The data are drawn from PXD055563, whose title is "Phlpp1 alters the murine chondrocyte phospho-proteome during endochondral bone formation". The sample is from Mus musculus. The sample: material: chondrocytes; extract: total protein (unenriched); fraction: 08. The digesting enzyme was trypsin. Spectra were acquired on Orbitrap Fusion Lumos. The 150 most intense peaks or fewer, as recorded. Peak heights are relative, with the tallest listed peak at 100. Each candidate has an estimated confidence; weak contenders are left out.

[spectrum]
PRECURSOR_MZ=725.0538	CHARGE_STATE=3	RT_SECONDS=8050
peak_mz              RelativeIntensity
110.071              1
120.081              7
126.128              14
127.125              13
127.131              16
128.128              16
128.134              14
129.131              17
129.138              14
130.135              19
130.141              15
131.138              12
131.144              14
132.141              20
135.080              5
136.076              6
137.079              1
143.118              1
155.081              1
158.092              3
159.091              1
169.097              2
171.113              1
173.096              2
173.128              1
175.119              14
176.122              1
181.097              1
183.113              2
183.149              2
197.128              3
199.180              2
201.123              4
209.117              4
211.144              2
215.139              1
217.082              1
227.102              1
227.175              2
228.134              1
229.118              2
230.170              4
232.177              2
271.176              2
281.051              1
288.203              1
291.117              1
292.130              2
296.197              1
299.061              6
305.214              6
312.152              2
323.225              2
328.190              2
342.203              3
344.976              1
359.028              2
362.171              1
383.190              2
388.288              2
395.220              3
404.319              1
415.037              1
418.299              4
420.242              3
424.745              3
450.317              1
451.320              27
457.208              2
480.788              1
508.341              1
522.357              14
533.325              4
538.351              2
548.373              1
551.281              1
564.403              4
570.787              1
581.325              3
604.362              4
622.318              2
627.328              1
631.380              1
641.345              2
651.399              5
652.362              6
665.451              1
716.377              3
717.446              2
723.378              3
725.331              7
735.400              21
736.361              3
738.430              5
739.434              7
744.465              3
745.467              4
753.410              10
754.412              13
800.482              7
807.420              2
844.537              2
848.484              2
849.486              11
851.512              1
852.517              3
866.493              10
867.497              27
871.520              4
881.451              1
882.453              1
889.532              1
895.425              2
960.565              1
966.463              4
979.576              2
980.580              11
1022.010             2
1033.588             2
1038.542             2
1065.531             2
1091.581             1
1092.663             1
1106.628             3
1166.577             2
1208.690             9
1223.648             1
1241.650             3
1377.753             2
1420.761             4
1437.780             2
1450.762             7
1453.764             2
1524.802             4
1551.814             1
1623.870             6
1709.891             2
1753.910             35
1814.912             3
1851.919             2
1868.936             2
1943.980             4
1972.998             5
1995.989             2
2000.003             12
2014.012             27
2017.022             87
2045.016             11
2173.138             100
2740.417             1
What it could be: no peptide assigned